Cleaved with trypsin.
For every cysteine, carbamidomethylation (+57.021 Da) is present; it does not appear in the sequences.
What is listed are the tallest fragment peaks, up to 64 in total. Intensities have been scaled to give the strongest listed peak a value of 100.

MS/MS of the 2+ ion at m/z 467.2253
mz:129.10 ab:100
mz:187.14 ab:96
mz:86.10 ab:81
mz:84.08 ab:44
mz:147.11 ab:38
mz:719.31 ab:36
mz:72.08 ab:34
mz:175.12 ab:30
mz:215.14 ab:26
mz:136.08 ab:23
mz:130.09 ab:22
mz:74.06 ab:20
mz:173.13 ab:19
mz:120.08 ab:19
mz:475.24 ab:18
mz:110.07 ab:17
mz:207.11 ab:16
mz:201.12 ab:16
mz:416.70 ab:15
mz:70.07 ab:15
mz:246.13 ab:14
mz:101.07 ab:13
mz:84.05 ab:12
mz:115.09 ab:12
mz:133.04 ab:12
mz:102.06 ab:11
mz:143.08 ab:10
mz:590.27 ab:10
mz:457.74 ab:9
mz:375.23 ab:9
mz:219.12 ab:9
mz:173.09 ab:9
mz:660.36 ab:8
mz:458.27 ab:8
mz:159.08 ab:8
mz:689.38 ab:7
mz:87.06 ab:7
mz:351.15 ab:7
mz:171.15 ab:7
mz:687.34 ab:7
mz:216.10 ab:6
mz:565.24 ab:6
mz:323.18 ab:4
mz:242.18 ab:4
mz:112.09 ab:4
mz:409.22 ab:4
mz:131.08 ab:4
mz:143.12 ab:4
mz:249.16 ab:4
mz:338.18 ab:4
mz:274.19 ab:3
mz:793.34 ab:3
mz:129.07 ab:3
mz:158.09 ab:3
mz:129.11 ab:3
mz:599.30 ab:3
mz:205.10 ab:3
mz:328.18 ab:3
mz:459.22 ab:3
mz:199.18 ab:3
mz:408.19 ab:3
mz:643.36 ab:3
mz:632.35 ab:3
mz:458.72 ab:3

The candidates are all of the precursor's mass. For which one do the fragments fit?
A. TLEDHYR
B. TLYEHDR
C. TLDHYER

Option: A; peptide: TLEDHYR.

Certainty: confident
Assigned peaks: 175.12 y1, 338.18 y2, 475.24 y3, 590.27 y4, 719.31 y5, 416.70 y6 2+, 215.14 b2, 158.09 y1-NH3, 351.15 y5-H2O 2+, 408.19 y6-NH3 2+, 74.06 a1, 187.14 a2, 84.05 imm(E-H2O), 86.10 imm(L/I), 102.06 imm(E), 110.07 imm(H), 112.09 imm(R-NH3), 129.11 imm(R), 136.08 imm(Y)